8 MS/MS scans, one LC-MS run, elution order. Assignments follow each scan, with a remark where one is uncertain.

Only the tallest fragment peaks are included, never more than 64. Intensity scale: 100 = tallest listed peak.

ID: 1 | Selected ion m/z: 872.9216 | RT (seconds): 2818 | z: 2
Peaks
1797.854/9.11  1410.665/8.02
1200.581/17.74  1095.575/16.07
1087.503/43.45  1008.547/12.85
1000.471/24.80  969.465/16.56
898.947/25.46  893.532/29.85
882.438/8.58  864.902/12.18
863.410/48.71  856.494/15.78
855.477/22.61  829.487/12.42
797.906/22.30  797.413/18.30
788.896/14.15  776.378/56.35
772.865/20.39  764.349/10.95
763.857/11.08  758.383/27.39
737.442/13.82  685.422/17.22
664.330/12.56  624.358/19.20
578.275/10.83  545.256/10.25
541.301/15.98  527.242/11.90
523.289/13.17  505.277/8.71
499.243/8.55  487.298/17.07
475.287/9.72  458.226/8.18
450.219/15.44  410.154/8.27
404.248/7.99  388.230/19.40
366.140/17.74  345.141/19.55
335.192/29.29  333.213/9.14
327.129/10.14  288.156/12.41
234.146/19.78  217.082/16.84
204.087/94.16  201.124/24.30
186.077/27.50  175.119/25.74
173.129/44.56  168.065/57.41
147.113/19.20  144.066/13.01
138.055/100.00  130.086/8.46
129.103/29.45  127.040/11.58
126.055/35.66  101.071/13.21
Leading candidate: no peptide assigned
Precursor neutral mass: 1743.829 Da

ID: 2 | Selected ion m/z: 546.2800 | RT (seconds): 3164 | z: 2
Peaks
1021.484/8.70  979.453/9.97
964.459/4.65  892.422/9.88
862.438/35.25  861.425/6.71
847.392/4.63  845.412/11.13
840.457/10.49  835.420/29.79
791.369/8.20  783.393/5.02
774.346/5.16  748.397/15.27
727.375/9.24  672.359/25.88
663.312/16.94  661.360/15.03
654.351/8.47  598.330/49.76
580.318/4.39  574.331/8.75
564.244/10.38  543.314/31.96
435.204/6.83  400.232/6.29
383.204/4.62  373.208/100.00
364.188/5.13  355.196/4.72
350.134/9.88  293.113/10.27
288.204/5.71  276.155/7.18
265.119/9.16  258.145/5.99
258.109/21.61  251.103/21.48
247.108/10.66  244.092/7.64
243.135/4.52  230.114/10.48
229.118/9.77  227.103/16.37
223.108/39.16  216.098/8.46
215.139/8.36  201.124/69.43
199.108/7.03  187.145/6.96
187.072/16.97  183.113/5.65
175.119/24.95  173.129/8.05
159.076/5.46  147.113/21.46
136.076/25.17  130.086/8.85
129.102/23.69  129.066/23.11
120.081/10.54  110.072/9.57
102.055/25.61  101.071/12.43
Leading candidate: DINSSTNALR with an M+1 precursor (99%)
Elemental formula: C43H75N15O18
Calculated mass: 1089.5415 Da
Explained intensity: 20%
From protein: RRM domain-containing protein (DPMN_011641, A0A9D4S238)
Precursor neutral mass: 1090.545 Da (M+1 peak)
Annotation:
- y1+, 175.119
- a2+, 201.124
- b2+, 229.118
- y2+, 288.204
- y5+, 574.331
- y6+, 661.360
- y7+, 748.397
- y8-NH3+, 845.412
- y8+, 862.438

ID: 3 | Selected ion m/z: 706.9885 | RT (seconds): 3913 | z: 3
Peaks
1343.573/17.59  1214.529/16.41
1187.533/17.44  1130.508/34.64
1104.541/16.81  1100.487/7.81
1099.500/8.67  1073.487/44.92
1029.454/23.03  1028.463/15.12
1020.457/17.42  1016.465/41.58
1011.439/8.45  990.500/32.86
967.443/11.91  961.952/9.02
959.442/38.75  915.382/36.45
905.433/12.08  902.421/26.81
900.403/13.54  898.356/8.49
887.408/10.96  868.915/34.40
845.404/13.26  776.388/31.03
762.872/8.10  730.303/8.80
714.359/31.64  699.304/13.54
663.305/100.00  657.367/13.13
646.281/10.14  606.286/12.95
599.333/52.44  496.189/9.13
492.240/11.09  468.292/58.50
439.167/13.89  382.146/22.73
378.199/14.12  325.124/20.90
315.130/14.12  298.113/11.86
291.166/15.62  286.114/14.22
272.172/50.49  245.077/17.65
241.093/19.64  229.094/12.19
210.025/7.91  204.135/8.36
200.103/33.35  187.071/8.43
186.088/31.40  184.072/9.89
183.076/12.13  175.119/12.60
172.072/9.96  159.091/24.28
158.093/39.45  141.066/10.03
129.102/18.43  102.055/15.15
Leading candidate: YGAGLSNLENAFIC(+57.02)EEM(+15.99)GK (40%)
Precursor neutral mass: 2117.944 Da
Annotation:
- immonium E, 102.055
- y1-H2O+, 129.102
- internal GAG, 186.088
- y2+, 204.135
- internal ENA, 315.130
- b7-NH3+, 646.281
- b7+, 663.305
- b8+, 776.388
- b9-H2O+, 887.408
- b9+, 905.433
- y8-H2O+, 1011.439
- y8+, 1029.454
- b11-NH3+, 1073.487
- y9+, 1100.487
- y10+, 1214.529
- y11+, 1343.573

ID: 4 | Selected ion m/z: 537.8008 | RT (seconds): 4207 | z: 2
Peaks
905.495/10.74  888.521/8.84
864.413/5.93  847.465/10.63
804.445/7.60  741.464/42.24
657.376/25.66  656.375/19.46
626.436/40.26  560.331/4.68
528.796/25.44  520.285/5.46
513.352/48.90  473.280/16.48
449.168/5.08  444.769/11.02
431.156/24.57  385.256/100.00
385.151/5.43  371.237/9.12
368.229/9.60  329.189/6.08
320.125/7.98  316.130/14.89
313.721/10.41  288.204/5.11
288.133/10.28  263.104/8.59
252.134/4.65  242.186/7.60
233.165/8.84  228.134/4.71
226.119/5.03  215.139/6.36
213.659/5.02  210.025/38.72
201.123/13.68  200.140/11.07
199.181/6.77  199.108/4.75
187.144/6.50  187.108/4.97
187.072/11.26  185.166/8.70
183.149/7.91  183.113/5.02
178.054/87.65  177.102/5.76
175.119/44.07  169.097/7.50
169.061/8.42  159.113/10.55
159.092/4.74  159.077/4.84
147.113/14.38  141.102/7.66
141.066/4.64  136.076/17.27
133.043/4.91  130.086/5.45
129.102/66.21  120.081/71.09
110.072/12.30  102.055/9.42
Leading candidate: EGFDLKPIR (99%)
Elemental formula: C49H79N13O14
Calculated mass: 1073.5869 Da
Explained intensity: 51%
From protein: HP domain-containing protein (DPMN_188841, A0A9D4IBQ5)
Precursor neutral mass: 1073.587 Da
Annotation:
- a1+, 102.055
- immonium F, 120.081
- a2+, 159.077
- b2-H2O+, 169.061
- y1+, 175.119
- b2+, 187.072
- internal LK, 242.186
- internal FD, 263.104
- y2+, 288.204
- y5++, 313.721
- b3-H2O+, 316.130
- internal GFD, 320.125
- y3-NH3+, 368.229
- y6++, 371.237
- y3+, 385.256
- b4-H2O+, 431.156
- y7++, 444.769
- b4+, 449.168
- y8++, 473.280
- y4+, 513.352
- parent-H2O++, 528.796
- y5+, 626.436
- y6+, 741.464

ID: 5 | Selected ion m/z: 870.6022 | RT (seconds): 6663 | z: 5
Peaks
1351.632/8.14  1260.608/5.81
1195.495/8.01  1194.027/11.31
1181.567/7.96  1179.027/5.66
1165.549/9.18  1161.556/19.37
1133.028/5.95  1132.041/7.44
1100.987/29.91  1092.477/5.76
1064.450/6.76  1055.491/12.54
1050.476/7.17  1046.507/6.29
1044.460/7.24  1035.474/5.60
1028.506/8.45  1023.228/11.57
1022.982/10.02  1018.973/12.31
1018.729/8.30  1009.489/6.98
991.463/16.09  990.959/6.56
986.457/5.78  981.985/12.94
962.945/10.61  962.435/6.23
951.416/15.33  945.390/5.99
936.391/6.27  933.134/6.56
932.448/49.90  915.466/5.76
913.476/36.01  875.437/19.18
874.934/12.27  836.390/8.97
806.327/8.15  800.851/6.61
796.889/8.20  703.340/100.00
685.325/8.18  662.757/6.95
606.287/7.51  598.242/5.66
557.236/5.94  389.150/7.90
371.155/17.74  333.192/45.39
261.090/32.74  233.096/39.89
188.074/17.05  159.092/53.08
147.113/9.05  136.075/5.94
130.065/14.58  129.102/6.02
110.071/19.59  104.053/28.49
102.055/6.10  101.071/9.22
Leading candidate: MEQNYDREEEAGTPTHVVNWVN(+0.98)GVLQGEHDPIPGTDWK (98%)
Elemental formula: C189H278N52O65S
Calculated mass: 4347.9767 Da
Explained intensity: 69%
From protein: Calponin-homology (CH) domain-containing protein (DPMN_010357, A0A9D4S1G5)
Precursor neutral mass: 4347.975 Da
Annotation:
- immonium Q, 101.071
- immonium E, 102.055
- immonium M, 104.053
- immonium H, 110.071
- y1-H2O+, 129.102
- immonium Y, 136.075
- y1+, 147.113
- immonium W, 159.092
- a2+, 233.096
- b2+, 261.090
- y2+, 333.192
- internal PGTD, 371.155
- b3+, 389.150
- internal PGTDW, 557.236
- b9++, 598.242
- y5+, 606.287
- b10++, 662.757
- y6-H2O+, 685.325
- y6+, 703.340
- y14++, 796.889
- y16++, 874.934
- y16++ iso1, 875.437
- y8+, 913.476
- y17++, 932.448
- y18++, 981.985
- y9+, 1028.506
- b19-NH3++, 1092.477
- b19++, 1100.987
- y20++, 1132.041
- y21++, 1181.567
- b20++, 1194.027
- y12+, 1351.632

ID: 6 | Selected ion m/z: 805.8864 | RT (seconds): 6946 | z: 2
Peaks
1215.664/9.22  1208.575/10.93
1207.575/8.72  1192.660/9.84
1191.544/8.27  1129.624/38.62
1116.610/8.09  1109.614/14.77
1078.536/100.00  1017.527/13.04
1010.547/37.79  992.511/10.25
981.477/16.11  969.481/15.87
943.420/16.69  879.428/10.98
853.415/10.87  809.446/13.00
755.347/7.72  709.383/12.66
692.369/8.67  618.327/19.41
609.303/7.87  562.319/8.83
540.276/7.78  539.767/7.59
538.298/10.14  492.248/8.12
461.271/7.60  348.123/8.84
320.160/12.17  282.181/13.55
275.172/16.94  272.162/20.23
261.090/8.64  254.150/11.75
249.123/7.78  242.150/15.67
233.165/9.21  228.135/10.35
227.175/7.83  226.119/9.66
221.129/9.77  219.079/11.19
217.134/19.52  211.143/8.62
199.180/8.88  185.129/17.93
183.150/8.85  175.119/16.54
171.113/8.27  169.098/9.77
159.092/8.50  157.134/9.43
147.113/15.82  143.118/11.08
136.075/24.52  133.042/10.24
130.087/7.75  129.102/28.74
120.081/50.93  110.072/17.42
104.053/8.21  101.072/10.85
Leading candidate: IASMEPGAMLFEASR with an M+1 precursor (99%)
Elemental formula: C69H112N18O22S2
Calculated mass: 1608.7640 Da
Explained intensity: 34%
From protein: Vacuolar protein sorting-associated protein 16 homolog (DPMN_074824, A0A9D3YFQ0)
Precursor neutral mass: 1609.758 Da (M+1 peak)
Annotation:
- immonium M, 104.053
- immonium F, 120.081
- a2+, 157.134
- y1+, 175.119
- b2+, 185.129
- internal PGA, 226.119
- b3-H2O+, 254.150
- b3+, 272.162
- internal SME, 348.123
- y10++, 539.767
- y5+, 609.303
- y7+, 853.415
- y9+, 981.477
- y10+, 1078.536
- y11+, 1207.575
- y11+ iso1, 1208.575

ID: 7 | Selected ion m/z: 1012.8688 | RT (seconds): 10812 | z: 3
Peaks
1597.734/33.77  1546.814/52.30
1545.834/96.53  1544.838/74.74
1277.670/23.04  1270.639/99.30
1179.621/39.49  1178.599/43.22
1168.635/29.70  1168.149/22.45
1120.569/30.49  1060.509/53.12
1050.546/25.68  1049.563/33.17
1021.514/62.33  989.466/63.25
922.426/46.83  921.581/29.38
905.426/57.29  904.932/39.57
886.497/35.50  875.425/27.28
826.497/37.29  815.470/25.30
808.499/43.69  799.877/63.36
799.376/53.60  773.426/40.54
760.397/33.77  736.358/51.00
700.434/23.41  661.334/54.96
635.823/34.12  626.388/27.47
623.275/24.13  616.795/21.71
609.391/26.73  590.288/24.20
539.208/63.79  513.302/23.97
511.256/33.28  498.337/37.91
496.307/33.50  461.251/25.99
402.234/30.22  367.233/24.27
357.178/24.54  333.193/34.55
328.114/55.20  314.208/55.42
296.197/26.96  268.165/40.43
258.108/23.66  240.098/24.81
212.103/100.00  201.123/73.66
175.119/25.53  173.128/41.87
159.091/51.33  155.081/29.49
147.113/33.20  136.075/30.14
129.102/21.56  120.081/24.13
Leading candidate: AIHDDALWVVEQIPGLVEYADTTPILR with an M+2 precursor (98%)
Elemental formula: C139H216N34O42
Calculated mass: 3033.5811 Da
Explained intensity: 32%
From protein: Phospholipase B-like (DPMN_026783, A0A9D4LSB4)
Precursor neutral mass: 3035.585 Da (M+2 peak)
Annotation:
- immonium Y, 136.075
- immonium W, 159.091
- y1+, 175.119
- internal IPG, 268.165
- internal VEQ, 357.178
- internal PGLV, 367.233
- y4+, 498.337
- b9++, 511.256
- b6+, 623.275
- y6+, 700.434
- b7+, 736.358
- y7+, 815.470
- y8+, 886.497
- b8+, 922.426
- b9+, 1021.514
- y9+, 1049.563
- b10+, 1120.569
- y10+, 1178.599
- y11+, 1277.670
- y14+, 1544.838
- y14+ iso1, 1545.834

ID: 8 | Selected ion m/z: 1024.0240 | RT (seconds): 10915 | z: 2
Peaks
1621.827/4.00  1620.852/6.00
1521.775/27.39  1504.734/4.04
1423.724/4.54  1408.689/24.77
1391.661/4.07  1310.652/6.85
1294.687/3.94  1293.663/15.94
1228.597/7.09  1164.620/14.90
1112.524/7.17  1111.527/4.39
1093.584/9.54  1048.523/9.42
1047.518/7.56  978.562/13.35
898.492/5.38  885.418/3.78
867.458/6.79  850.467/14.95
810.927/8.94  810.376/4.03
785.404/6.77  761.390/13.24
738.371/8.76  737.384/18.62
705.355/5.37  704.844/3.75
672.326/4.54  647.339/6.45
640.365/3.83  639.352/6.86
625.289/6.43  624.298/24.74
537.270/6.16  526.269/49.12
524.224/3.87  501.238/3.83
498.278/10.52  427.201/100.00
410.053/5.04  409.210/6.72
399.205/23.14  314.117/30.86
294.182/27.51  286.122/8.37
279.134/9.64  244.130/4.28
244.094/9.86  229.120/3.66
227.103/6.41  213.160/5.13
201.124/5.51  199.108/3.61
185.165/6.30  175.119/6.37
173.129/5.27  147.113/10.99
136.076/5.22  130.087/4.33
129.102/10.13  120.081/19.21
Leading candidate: C(+39.99)GILVLDEADKLLSQDFK (70%)
Precursor neutral mass: 2046.033 Da
Annotation:
- immonium F, 120.081
- y1-H2O+, 129.102
- y1-NH3+, 130.087
- y1+, 147.113
- internal LS-CO, 173.129
- internal LV-CO, 185.165
- internal LS, 201.124
- internal LV, 213.160
- internal LD, 229.120
- internal QD, 244.094
- internal DK, 244.130
- a3+, 286.122
- y2+, 294.182
- b3+, 314.117
- a4+, 399.205
- y3+, 409.210
- b4+, 427.201
- b5+, 526.269
- y4+, 537.270
- y5+, 624.298
- b6+, 639.352
- y11++, 647.339
- y12++, 704.844
- y6+, 737.384
- y13++, 761.390
- y14++, 810.927
- y7+, 850.467
- y15++, 867.458
- y8+, 978.562
- y9+, 1093.584
- y10+, 1164.620
- y11+, 1293.663
- b12+, 1310.652
- y12-NH3+, 1391.661
- y12+, 1408.689
- b13+, 1423.724
- y13-NH3+, 1504.734
- y13+, 1521.775
- y14+, 1620.852
- b15-NH3+, 1621.827

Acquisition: Taxon: Dreissena rostriformis bugensis. Recorded for this sample: material: digestive gland. Digestion of the proteins employed trypsin. The mass spectrometer was Q Exactive HF-X.